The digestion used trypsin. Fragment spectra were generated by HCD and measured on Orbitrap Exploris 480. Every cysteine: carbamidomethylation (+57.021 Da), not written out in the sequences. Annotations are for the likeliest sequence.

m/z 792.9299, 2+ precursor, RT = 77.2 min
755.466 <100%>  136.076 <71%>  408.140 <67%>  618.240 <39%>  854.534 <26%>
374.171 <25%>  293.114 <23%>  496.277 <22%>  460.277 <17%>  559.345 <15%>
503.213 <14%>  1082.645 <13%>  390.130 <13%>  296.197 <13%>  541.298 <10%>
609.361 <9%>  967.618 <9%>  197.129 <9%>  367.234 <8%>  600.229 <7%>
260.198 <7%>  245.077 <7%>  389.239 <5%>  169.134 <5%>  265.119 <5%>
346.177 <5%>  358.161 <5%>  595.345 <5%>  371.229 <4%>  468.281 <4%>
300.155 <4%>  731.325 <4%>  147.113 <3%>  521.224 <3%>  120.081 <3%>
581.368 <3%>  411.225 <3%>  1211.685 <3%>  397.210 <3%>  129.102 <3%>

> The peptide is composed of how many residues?
Residue count: 14.

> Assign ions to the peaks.
y(1) +K = 147.113 | y(2) +L = 260.198 | y(3) +E = 389.239 | y(4) +A = 460.277 | y(5) +V = 559.345 | y(7) +PV = 755.466 | y(8) +V = 854.534 | y(9) +L = 967.618 | y(10) +D = 1082.645 | y(11) +E = 1211.685 | b(3) +(-17.03)-QVY = 374.171 | b(4) +E = 503.213 | b(5) +D = 618.240 | b(6) +L = 731.325 | y(1)-H2O = 129.102 | y(3)-H2O = 371.229 | b(5)-H2O = 600.229 | a(3) = 346.177 | VP-CO internal = 169.134 | VP internal = 197.129 | ED internal = 245.077 | YE-CO internal = 265.119 | YE internal = 293.114 | VPV internal = 296.197 | VAE internal = 300.155 | EDL internal = 358.161 | PVVA internal = 367.234 | YED-H2O internal = 390.130 | YED internal = 408.140 | PVVAE internal = 496.277 | YEDL internal = 521.224 | PVVAEL internal = 609.361 | imm(Y) = 136.076

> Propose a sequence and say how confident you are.
1. (-17.03)-QVYEDLVPVVAELK: near certain